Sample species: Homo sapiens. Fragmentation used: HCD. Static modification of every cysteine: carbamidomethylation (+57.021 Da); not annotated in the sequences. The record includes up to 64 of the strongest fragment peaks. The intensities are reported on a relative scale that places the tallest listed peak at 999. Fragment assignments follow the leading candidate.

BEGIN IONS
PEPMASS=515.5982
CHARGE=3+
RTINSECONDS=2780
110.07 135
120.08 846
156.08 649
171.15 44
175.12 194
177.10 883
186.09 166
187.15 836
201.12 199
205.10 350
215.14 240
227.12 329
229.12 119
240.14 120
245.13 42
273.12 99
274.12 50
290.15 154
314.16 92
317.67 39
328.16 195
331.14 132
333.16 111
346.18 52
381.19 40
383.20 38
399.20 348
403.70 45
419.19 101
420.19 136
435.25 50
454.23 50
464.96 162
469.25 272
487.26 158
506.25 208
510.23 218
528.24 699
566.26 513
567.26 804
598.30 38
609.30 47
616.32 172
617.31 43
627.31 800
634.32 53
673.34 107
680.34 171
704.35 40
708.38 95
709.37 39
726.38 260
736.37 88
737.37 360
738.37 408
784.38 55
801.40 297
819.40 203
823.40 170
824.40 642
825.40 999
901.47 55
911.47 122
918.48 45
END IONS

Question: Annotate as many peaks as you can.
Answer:
y(1) 156.08
y(2) 227.12
y(3) 328.16
y(4) 399.20
y(5) 528.24
y(6) 627.31
y(6)++ 314.16
y(7) 726.38
y(9) 911.47
b(2) 215.14
b(6) 487.26
b(7) 634.32
b(9) 819.40
b(10) 918.48
y(4)-H2O 381.19
y(5)-H2O 510.23
y(6)-H2O 609.30
y(7)-H2O 708.38
b(6)-H2O 469.25
b(7)-H2O 616.32
b(8)-H2O 673.34
b(9)-H2O 801.40
a(2) 187.15
internal GQ 186.09
internal VE-CO 201.12
internal VE 229.12
internal GSGA 273.12
internal FGQ 333.16
imm H 110.07
imm F 120.08

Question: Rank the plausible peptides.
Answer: TLGSGAFGQVVEATAH - 0.99
Another precursor seems to contribute: GFSGIFEDR, 2+, precursor 514.25. Ions: y(1) 175.12, b(2) 205.10, y(2) 290.15, y(3) 419.19, y(4) 566.26, y(6) 736.37, y(7) 823.40